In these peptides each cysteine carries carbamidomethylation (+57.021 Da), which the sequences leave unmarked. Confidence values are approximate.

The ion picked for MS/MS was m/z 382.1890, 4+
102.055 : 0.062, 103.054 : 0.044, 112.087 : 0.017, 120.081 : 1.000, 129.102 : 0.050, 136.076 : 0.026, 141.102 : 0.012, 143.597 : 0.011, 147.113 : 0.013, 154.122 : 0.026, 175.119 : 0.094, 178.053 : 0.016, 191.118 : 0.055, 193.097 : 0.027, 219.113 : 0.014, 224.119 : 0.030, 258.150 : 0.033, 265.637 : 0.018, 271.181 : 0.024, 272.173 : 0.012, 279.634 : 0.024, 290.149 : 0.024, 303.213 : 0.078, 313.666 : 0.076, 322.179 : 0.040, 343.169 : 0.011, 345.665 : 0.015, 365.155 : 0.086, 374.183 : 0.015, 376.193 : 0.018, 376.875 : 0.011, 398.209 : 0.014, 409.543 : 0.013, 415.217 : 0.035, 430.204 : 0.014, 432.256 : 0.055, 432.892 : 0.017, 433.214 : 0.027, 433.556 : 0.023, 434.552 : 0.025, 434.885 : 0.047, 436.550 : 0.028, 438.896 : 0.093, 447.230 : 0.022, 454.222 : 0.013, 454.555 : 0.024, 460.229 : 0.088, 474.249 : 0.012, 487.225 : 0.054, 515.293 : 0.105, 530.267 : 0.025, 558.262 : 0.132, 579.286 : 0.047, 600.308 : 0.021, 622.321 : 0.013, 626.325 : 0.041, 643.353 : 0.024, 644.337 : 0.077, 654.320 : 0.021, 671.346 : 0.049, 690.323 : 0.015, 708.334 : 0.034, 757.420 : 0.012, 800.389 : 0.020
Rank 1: FADRSQLEM(ox)EKR
Assignment confidence: 99%
Molecular formula: C63H104N20O22S
Calculated mass: 1524.7355 Da
Precursor mass error: -5.6 ppm
Matched intensity: 61%
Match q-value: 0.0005
Protein match: Protein phosphatase 1 regulatory subunit 12A (Ppp1r12a, Q9DBR7)
Position in protein: 973-984
Organism: Mus musculus
Precursor neutral mass: 1524.727 Da
Stretches of unproven order: R4-L7
Identified fragments:
| m/z | ion |
|---|---|
| 102.06 | E immonium |
| 112.09 | R-NH3 immonium |
| 120.08 | F immonium |
| 143.60 | y2-NH3++ |
| 175.12 | y1+ |
| 191.12 | a2+ |
| 219.11 | b2+ |
| 258.15 | y4-CH4SO++ |
| 290.15 | y4++ |
| 303.21 | y2+ |
| 345.67 | y5-H2O++ |
| 398.21 | y9+++ |
| 430.20 | ADRS internal |
| 432.26 | y3+ |
| 436.55 | y10+++ |
| 460.23 | y11+++ |
| 487.23 | DRSQ internal |
| 515.29 | y4-CH4SO+ |
| 579.29 | y4+ |
| 622.32 | y10-CH4SO++ |
| 644.34 | y5-CH4SO+ |
| 654.32 | y10++ |
| 690.32 | y5-H2O+ |
| 708.33 | y5+ |
| 757.42 | y6-CH4SO+ |

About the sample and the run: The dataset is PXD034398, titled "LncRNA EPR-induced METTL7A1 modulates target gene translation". Taxonomy: Mus musculus. For digestion, trypsin was used. Analysis was carried out on Q Exactive.